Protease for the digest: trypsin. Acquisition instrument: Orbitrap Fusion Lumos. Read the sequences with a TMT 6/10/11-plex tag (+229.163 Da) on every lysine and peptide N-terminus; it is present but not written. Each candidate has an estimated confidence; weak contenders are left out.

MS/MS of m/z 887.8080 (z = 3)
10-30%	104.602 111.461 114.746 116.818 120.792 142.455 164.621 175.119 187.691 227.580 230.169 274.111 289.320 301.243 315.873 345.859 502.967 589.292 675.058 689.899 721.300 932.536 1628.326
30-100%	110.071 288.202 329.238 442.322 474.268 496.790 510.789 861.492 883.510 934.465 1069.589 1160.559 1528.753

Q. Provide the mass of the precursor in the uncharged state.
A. The expression (m/z − 1.00728) × 3 evaluates to 2660.402 Da.

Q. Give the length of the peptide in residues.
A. Residues: 22.

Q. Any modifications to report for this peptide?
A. Yes, this peptide carries deamidation on N18.

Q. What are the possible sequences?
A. VIPSQEHLTGPLPEPFTN(+0.98)GEIR
Certainty: almost certain, 99%

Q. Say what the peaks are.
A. 110.071 -> immonium H, 175.119 -> y1, 230.169 -> tag ion, 288.202 -> y2, 301.243 -> a1, 329.238 -> b1, 442.322 -> b2, 474.268 -> y4, 510.789 -> b7++, 589.292 -> y5, 883.510 -> b6, 934.465 -> y8, 1160.559 -> y10, 1528.753 -> y14

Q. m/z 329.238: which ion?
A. m/z 329.238 is assigned as b1, that is, the first residue (V), charge 1+.

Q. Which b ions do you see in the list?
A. b1, b2, b6 and b7.